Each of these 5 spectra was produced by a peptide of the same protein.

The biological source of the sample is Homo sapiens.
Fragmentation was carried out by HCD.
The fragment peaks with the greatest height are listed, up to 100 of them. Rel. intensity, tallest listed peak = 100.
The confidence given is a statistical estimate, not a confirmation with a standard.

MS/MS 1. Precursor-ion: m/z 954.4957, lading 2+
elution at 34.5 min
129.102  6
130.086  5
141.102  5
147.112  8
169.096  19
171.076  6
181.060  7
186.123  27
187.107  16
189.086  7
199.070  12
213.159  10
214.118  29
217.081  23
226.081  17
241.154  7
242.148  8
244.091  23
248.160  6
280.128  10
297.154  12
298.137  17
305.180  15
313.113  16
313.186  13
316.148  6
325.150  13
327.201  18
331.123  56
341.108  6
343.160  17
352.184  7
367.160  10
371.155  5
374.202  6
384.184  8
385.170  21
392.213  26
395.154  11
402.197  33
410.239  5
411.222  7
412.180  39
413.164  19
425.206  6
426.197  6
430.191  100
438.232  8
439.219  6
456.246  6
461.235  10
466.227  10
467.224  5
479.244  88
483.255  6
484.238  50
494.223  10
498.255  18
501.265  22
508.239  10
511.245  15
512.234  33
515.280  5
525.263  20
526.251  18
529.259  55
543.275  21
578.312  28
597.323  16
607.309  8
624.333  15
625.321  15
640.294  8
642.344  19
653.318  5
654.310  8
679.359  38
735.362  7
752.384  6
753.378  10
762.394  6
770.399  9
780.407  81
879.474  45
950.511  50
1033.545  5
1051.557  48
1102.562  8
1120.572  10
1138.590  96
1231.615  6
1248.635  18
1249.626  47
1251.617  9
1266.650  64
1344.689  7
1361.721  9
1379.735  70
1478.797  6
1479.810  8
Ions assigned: y1 +K (147.112); y2 +T (248.160); y3 +G (305.180); y4 +S (392.213); y5 +S (479.244); y6 +V (578.312); y7 +T (679.359); y8 +T (780.407); y9 +V (879.474); y10 +A (950.511); y11 +T (1051.557); y12 +S (1138.590); y13 +Q (1266.650); y14 +I (1379.735); y15 +V (1478.797); b2 +VS (187.107); b3 +E (316.148); b4 +N (430.191); b5 +V (529.259); b6 +I (642.344); b7 +Q (770.399); y1-H2O (129.102); y1-NH3 (130.086); y4-H2O (374.202); y5-H2O (461.235); y8-H2O (762.394); y11-H2O (1033.545); y12-H2O (1120.572); y13-H2O (1248.635); y13-NH3 (1249.626); y14-H2O (1361.721); b2-H2O (169.096); b3-H2O (298.137); b4-H2O (412.180); b4-NH3 (413.164); b5-H2O (511.245); b5-NH3 (512.234); b6-H2O (624.333); b6-NH3 (625.321); b7-H2O (752.384); b7-NH3 (753.378); a4 (402.197); a5 (501.265); internal ST-H2O (171.076); internal NV-CO (186.123); internal ST (189.086); internal SE-H2O (199.070); internal VI (213.159); internal NV (214.118); internal SE (217.081); internal EN-H2O (226.081); internal IQ (242.148); internal EN (244.091); internal SEN-H2O (313.113); internal ENV-H2O (325.150); internal NVI (327.201); internal SEN (331.123); internal ENV (343.160); internal ENVI (456.246); y15 M+1 (1479.810)
Leading candidate: VSENVIQSTAVTTVSSGTK
P(correct): 99%
Runners-up: none

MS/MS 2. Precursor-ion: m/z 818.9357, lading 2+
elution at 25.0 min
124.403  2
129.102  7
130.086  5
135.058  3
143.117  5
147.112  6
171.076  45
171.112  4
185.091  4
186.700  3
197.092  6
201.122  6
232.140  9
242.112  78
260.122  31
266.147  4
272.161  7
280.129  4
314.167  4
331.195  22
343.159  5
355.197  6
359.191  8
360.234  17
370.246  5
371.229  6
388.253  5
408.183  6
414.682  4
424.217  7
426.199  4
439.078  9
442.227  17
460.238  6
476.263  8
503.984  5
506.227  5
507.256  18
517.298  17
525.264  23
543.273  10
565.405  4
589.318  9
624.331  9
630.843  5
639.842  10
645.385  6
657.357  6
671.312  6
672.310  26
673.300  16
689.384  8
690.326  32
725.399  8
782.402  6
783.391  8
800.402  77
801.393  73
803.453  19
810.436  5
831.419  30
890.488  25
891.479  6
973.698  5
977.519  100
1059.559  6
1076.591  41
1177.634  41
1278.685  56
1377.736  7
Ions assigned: y1 +K (147.112); y3 +QI (388.253); y4 +E (517.298); y5 +K (645.385); y7 +GT (803.453); y8 +S (890.488); y9 +S (977.519); y10 +V (1076.591); y11 +T (1177.634); y11^2 (589.318); y12 +T (1278.685); y12^2 (639.842); y13 +V (1377.736); y13^2 (689.384); b3 +STA (260.122); b4 +V (359.191); b5 +T (460.238); y1-H2O (129.102); y1-NH3 (130.086); y3-NH3 (371.229); y10-NH3 (1059.559); y12-H2O^2 (630.843); b2-H2O (171.076); b3-H2O (242.112); b5-H2O (442.227); b6-H2O (543.273); a4 (331.195); prec-NH3^2 (810.436); internal AV-CO (143.117); internal AV (171.112); internal VT (201.122); internal TAV (272.161)
Leading candidate: STAVTTVSSGTKEQIK
P(correct): 99%
Runners-up: none

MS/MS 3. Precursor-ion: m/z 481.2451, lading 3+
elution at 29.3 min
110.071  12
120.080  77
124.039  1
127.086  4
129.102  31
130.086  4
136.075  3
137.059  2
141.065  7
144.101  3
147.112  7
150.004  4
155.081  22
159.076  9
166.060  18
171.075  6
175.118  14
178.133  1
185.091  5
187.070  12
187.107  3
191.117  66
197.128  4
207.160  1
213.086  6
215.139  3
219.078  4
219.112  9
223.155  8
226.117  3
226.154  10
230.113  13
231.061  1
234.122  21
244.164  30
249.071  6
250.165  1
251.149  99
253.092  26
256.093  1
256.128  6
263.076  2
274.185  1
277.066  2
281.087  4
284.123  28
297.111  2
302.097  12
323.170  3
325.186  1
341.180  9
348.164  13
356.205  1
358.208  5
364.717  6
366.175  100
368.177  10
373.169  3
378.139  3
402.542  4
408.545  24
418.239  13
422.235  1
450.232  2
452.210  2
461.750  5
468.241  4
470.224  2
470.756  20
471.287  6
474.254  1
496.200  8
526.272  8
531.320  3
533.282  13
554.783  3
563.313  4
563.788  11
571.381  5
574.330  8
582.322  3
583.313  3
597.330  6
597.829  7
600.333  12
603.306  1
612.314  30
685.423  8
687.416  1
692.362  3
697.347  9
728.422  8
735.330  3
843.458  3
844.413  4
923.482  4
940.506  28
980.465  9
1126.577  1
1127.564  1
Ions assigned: y1 +K (147.112); y2 +P (244.164); y3 +N (358.208); y4 +L (471.287); y5 +E (600.333); y6 +K (728.422); y6^2 (364.717); y7 +D (843.458); y7^2 (422.235); y8 +P (940.506); y8^2 (470.756); y10 +GE (1126.577); y10^2 (563.788); y11^2 +P (612.314); y11^3 (408.545); b2 +AF (219.112); y1-H2O (129.102); y1-NH3 (130.086); y2-H2O (226.154); y3-NH3 (341.180); y5-H2O (582.322); y6-NH3^2 (356.205); y8-NH3 (923.482); y8-H2O^2 (461.750); y9-H2O^2 (526.272); y10-H2O^2 (554.783); y11-H2O^2 (603.306); a2 (191.117); internal PGE (284.123); internal LNP (325.186); internal DKE (373.169); internal EPDK (470.224); internal PGEPD (496.200); internal PDKELN (697.347); F immonium (120.080)
Leading candidate: AFPGEPDKELNPK
P(correct): 99%
Runners-up: none

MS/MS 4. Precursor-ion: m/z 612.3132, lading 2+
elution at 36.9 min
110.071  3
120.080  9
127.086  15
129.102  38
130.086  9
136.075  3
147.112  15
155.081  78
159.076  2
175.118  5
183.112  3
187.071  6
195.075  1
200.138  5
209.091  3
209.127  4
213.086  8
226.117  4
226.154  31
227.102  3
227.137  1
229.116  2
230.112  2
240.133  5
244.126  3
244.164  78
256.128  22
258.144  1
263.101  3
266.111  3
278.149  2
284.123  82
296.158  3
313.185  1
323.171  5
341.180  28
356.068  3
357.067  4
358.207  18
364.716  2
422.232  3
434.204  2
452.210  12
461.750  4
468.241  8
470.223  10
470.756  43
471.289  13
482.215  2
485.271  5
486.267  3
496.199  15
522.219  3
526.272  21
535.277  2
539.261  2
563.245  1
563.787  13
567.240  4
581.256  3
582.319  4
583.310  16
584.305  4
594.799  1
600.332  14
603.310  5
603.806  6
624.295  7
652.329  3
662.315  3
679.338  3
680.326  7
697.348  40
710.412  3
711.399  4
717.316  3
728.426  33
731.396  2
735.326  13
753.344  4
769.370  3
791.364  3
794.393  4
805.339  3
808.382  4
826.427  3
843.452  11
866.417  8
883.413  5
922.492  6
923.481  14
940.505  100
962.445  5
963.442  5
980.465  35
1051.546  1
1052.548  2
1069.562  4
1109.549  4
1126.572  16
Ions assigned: y1 +K (147.112); y2 +P (244.164); y3 +N (358.207); y4 +L (471.289); y5 +E (600.332); y6 +K (728.426); y6^2 (364.716); y7 +D (843.452); y7^2 (422.232); y8 +P (940.505); y8^2 (470.756); y9^2 +E (535.277); y10 +G (1126.572); y10^2 (563.787); b2 +PG (155.081); b3 +E (284.123); b5 +PD (496.199); b6 +K (624.295); b7 +E (753.344); b8 +L (866.417); b9 +N (980.465); b10^2 +P (539.261); y1-H2O (129.102); y1-NH3 (130.086); y2-H2O (226.154); y2-NH3 (227.137); y3-NH3 (341.180); y5-H2O (582.319); y5-NH3 (583.310); y6-H2O (710.412); y6-NH3 (711.399); y7-NH3 (826.427); y8-H2O (922.492); y8-NH3 (923.481); y8-H2O^2 (461.750); y9-H2O (1051.546); y9-H2O^2 (526.272); y10-NH3 (1109.549); b3-H2O (266.111); b7-H2O (735.326); b9-H2O (962.445); b9-NH3 (963.442); a2 (127.086); a3 (256.128); prec-H2O^2 (603.310); prec-NH3^2 (603.806); internal GE-CO (159.076); internal GE (187.071); internal EP-H2O (209.091); internal PD (213.086); internal EP (227.102); internal KE-H2O (240.133); internal DK (244.126); internal KE (258.144); internal EPDK (470.223); internal KELN (485.271); internal PDKELN (697.348)
Leading candidate: PGEPDKELNPK
P(correct): 99%
Runners-up: none

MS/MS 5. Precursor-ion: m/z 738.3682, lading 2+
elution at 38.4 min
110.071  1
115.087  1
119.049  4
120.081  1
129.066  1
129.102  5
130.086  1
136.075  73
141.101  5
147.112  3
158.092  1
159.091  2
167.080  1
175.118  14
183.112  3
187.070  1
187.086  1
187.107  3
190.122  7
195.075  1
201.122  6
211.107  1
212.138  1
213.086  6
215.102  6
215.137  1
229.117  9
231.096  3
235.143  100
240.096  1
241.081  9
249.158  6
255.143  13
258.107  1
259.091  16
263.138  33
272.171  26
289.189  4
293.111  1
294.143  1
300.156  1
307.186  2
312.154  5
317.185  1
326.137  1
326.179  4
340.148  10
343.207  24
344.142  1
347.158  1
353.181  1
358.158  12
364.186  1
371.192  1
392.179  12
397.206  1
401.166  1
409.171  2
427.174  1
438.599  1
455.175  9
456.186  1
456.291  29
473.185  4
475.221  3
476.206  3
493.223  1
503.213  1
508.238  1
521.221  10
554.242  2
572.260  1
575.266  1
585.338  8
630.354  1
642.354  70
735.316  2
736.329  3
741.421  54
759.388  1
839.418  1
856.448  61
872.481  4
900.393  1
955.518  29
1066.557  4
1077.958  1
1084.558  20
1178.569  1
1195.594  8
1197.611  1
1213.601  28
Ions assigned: y1 +R (175.118); y2 +P (272.171); y3 +A (343.207); y4 +I (456.291); y5 +E (585.338); y6 +G (642.354); y7 +V (741.421); y8 +D (856.448); y9 +V (955.518); y10 +E (1084.558); y11 +E (1213.601); b2 +YV (263.138); b3 +E (392.179); b4 +E (521.221); b6 +VD (735.316); y1-NH3 (158.092); y2-NH3 (255.143); y3-NH3 (326.179); y8-NH3 (839.418); y10-H2O (1066.557); y11-H2O (1195.594); b4-H2O (503.213); a2 (235.143); a3 (364.186); a4 (493.223); internal GE (187.070); internal VD-CO (187.107); internal VE-CO (201.122); internal VE-H2O (211.107); internal VD (215.102); internal VE (229.117); internal EE-CO (231.096); internal EE-H2O (241.081); internal EE (259.091); internal GEI (300.156); internal VEE-H2O (340.148); internal EVD (344.142); internal VEE (358.158); internal VDVG (371.192); internal DVGE (401.166); internal EEVD (473.185); Y immonium (136.075)
Leading candidate: YVEEVDVGEIAPR
P(correct): 99%
Runners-up: none

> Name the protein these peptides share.
Aminoacyl tRNA synthase complex-interacting multifunctional protein 1 (AIMP1, Q12904).

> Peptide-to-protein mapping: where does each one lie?
VSENVIQSTAVTTVSSGTK (92-110), STAVTTVSSGTKEQIK (99-114), YVEEVDVGEIAPR (175-187), AFPGEPDKELNPK (255-267), PGEPDKELNPK (257-267).

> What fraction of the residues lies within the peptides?
They account for 49 of the protein's 312 residues (16%).